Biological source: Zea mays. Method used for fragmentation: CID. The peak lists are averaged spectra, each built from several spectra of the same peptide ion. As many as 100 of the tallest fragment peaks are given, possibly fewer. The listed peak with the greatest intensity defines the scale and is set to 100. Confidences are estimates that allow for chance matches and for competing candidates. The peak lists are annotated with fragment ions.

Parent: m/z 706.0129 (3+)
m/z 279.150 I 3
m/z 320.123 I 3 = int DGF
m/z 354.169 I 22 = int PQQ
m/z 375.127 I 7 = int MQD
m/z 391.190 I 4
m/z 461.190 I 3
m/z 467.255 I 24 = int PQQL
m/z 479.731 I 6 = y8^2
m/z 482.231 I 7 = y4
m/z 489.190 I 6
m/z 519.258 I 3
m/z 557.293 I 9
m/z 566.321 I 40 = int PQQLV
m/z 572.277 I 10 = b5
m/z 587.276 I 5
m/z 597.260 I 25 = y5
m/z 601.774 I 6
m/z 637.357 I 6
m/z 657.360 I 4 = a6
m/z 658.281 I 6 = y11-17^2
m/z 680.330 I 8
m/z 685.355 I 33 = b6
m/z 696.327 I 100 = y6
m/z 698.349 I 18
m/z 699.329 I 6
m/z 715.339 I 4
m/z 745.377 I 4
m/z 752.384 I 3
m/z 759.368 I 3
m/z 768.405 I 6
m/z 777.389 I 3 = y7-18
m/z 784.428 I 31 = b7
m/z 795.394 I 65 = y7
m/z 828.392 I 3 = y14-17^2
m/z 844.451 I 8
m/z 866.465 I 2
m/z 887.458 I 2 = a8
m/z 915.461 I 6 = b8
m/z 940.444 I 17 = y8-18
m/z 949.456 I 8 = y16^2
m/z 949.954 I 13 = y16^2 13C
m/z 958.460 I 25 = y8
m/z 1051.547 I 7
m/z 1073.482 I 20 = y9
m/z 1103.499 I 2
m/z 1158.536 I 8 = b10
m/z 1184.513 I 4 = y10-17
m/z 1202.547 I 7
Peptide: AFPQQLVMQDYVVDGFMK
Assignment confidence: 0.99
Other possibilities: none close
Calculated mass: 2115.0169 Da
Intensity explained: 80%
Order not shown by the fragments: A1-F2, P3-Q5, G15-K18